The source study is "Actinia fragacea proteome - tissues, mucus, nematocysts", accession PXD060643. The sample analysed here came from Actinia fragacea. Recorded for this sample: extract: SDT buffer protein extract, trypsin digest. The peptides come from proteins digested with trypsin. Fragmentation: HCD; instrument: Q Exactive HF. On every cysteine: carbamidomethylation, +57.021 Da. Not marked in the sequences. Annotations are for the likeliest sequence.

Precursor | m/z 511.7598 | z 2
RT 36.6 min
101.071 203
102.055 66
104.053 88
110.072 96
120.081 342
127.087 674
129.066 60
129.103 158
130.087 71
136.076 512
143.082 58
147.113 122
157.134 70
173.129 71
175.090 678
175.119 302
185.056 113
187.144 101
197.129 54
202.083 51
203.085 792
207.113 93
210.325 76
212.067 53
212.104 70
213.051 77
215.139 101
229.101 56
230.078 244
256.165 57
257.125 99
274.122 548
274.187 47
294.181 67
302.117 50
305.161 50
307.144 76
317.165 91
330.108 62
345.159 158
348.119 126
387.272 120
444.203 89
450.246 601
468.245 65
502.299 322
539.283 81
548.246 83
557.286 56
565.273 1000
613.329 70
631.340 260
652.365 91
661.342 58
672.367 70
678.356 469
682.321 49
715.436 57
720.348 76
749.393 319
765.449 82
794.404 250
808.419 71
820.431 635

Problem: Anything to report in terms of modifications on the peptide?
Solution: Yes. To be listed: deamidation on N6.

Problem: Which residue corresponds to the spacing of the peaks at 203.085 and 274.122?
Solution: A gap of 71.037 fits alanine (A), residue mass 71.037.

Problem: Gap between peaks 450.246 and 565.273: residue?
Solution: The interval measures 115.027 and matches asparagine (N) with deamidation, residue mass 115.027.

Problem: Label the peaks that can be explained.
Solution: [(565.273, "y(5)+"), (203.085, "b(2)+"), (175.090, "a(2)+"), (820.431, "y(8)+"), (450.246, "y(4)+"), (274.122, "b(3)+"), (678.356, "y(6)+"), (120.081, "immonium F"), (749.393, "y(7)+"), (175.119, "y(1)+"), (101.071, "internal GA-CO"), (345.159, "b(4)+"), (317.165, "a(4)+"), (104.053, "immonium M"), (548.246, "y(5)-NH3+"), (129.066, "internal GA"), (143.082, "internal AA"), (256.165, "internal AAI"), (305.161, "y(2)-NH3+")]

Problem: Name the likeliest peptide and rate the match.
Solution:
  AMAAIN[+0.9840]GAFR: firm, 99%

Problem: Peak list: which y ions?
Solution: y1, y4, y5, y6, y7 and y8.

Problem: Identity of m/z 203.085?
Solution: The peak at m/z 203.085 belongs to b(2)+, i.e. the first 2 residues (AM), charge 1+.

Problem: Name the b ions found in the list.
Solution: b2, b3 and b4.

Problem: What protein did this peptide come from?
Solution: Metalloendopeptidase (LOC116306207, A0A6P8J3F8, Actinia tenebrosa), residues 81 to 90 (shared; other genes: 1).